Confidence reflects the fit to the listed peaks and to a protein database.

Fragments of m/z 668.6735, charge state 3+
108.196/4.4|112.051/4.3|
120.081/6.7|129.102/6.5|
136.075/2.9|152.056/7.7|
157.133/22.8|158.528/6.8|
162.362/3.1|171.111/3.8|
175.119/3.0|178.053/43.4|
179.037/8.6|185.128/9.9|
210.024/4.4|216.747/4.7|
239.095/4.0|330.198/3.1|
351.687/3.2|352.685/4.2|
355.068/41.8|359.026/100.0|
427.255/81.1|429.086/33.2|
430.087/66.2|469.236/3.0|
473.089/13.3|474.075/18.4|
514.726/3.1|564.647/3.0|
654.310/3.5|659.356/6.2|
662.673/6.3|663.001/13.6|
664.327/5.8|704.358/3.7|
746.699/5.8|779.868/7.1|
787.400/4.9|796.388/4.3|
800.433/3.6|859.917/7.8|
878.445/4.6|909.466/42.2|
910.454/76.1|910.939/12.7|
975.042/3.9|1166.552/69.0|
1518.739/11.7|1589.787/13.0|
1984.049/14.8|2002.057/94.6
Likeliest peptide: ALTEANGDIELAIENM[+15.9949]RK 60% / another sequence or form 40%
Peak labels: y13+ = 1518.739, y14+ +A = 1589.787, y15++ +E = 859.917, b2+ +AL = 185.128, y1-H2O+ = 129.102, a2+ = 157.133, parent-H2O+++ = 662.673, parent-NH3+++ = 663.001

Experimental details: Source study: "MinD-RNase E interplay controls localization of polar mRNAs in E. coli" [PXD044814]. The sample was sourced from Escherichia coli. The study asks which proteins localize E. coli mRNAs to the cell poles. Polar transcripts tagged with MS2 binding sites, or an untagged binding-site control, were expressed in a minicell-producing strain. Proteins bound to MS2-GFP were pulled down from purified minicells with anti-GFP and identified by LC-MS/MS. Experimental condition: strain: chi1488 (minicell-producing); material: minicells (cell poles); extract: anti-GFP pull-down of MS2-GFP-bound RNA, on-bead tryptic digest. Proteolytic enzyme: trypsin. Mass spectrometer: Q Exactive Plus. Where isotope peaks gave a fragment's charge, it was converted to its singly charged m/z.